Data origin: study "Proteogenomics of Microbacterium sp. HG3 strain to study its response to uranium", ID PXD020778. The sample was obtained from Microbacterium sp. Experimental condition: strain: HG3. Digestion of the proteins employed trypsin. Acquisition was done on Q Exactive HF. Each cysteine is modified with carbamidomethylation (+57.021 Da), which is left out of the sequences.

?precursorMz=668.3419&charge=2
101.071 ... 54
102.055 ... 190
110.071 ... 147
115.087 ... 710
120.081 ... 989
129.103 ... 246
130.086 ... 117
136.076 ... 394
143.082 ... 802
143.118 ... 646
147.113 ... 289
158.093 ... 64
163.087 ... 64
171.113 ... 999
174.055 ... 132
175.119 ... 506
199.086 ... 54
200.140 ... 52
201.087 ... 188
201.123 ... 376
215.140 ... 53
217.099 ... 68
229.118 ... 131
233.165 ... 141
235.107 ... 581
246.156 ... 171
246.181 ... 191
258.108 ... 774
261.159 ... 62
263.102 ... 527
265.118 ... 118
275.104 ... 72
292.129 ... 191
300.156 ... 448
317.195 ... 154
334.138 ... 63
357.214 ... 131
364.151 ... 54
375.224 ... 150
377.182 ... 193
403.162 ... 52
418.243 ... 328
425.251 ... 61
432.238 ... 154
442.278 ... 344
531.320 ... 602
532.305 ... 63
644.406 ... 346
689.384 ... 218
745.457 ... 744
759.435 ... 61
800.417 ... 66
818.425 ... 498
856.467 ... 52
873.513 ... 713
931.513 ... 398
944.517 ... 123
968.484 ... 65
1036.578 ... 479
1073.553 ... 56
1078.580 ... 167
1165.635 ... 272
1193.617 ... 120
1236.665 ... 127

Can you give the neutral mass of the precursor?
The neutral mass is 1334.669 Da, from (m/z − 1.00728) × 2.

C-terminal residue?
K (lysine).

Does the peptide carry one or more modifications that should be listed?
Modifications to report: none.

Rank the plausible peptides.
AADFLENTVEVK (99%)

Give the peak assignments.
102.055 -> Imm-E, 115.087 -> a2, 120.081 -> Imm-F, 129.103 -> y1-H2O, 130.086 -> y1-NH3, 143.082 -> b2, 147.113 -> y1, 246.181 -> y2, 258.108 -> b3, 334.138 -> internal ADF, 357.214 -> y3-H2O, 375.224 -> y3, 689.384 -> y6, 800.417 -> y7-H2O, 818.425 -> y7, 931.513 -> y8, 1078.580 -> y9, 1193.617 -> y10

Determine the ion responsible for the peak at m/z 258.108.
Ion b3 is the peak at m/z 258.108: the first 3 residues (AAD), charge 1+.